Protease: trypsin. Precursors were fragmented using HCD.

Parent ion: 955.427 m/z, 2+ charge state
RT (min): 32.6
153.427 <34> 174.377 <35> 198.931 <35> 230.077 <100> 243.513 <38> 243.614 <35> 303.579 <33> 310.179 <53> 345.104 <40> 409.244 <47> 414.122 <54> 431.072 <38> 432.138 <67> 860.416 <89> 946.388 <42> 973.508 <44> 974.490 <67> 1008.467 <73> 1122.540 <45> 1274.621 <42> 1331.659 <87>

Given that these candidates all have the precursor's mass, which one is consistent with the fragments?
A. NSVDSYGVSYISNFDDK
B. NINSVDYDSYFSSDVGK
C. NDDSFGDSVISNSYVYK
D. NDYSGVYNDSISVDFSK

Answer: C

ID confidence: 0.99
Matched peaks:
- y2 +YK, 310.179
- y3 +V, 409.244
- y7, 860.416
- y8 +I, 973.508
- y11 +DSV, 1274.621
- y12 +G, 1331.659
- b2 +ND, 230.077
- b3 +D, 345.104
- b4 +S, 432.138
- b4-H2O, 414.122